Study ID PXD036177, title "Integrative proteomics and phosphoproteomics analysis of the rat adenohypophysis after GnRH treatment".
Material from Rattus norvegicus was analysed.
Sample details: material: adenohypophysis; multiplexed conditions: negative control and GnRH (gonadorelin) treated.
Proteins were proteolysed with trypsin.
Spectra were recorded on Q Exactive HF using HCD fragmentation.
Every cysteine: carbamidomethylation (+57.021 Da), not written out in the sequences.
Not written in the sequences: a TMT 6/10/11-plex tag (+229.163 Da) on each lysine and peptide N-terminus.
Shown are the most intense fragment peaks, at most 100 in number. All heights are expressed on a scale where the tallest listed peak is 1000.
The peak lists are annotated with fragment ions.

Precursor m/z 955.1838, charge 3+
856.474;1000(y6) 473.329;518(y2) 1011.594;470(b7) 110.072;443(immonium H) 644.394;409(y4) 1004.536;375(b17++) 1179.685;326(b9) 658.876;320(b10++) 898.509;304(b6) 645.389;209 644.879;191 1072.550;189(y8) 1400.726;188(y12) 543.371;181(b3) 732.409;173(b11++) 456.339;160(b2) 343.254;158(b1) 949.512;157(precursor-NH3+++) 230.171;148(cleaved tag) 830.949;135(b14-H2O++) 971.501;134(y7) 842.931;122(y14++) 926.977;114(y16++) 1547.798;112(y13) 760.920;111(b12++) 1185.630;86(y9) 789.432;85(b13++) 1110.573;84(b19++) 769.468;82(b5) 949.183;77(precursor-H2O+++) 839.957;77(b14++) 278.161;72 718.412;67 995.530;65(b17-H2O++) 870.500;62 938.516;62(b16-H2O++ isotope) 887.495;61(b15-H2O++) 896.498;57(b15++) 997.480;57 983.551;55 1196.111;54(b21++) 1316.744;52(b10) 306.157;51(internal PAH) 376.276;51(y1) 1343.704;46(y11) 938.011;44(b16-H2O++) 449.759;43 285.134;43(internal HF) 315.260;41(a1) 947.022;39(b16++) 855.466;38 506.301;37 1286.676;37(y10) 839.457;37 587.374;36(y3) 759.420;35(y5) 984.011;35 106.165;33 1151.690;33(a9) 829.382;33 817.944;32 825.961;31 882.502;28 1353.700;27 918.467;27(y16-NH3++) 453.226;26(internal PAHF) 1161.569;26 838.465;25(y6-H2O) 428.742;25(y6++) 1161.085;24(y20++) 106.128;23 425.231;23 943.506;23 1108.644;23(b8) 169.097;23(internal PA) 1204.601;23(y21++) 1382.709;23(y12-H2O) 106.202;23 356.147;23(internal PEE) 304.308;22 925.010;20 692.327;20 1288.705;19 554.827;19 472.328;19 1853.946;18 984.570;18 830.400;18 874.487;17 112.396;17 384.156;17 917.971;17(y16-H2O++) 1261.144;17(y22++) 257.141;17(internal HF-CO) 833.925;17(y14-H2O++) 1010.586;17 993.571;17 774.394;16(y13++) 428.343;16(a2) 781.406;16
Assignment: LISPEELPAHFGGTLTDPDGNPK, high, 99%
Explained intensity: 84%; Bond coverage: 21 of 22; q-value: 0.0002